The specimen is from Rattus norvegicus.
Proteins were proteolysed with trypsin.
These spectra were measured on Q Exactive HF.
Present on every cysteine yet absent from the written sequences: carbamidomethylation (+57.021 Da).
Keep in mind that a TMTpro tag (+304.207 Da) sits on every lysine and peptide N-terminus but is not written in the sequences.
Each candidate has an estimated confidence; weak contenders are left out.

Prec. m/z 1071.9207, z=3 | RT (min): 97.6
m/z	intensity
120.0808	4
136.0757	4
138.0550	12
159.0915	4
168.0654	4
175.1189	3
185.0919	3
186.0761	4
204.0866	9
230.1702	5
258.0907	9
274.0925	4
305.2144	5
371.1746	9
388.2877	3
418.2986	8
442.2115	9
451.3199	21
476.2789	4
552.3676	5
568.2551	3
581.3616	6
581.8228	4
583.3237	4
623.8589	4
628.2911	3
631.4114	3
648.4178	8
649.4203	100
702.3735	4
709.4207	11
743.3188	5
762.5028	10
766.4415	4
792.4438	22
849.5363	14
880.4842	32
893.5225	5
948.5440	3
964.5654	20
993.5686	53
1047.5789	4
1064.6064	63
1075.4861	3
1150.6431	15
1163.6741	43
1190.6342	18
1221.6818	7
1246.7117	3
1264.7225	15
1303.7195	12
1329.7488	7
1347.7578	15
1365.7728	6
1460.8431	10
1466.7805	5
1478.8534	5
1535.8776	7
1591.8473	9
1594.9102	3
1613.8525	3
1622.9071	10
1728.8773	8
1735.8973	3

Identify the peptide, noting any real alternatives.
1. LYQGNLAVTTLGSPCLAWDSLPTK (near certain)

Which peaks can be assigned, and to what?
[(136.0757, "immonium Y"), (159.0915, "immonium W"), (185.0919, "internal SP"), (258.0907, "internal PC"), (305.2144, "cleaved tag"), (371.1746, "internal PCL"), (418.2986, "b1"), (442.2115, "internal PCLA"), (451.3199, "y1"), (552.3676, "y2"), (581.3616, "b2"), (628.2911, "internal PCLAW"), (631.4114, "y3-H2O"), (649.4203, "y3"), (709.4207, "b3"), (743.3188, "internal PCLAWD"), (762.5028, "y4"), (766.4415, "b4"), (849.5363, "y5"), (880.4842, "b5"), (964.5654, "y6"), (993.5686, "b6"), (1047.5789, "b7-NH3"), (1064.6064, "b7"), (1150.6431, "y7"), (1163.6741, "b8"), (1221.6818, "y8"), (1246.7117, "b9-H2O"), (1264.7225, "b9"), (1347.7578, "b10-H2O"), (1365.7728, "b10"), (1460.8431, "b11-H2O"), (1478.8534, "b11"), (1535.8776, "b12"), (1591.8473, "y11"), (1594.9102, "a13"), (1622.9071, "b13"), (1735.8973, "y13")]

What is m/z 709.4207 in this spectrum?
m/z: 709.4207 | Ion: b3 | Description: the first 3 residues (LYQ), charge 1+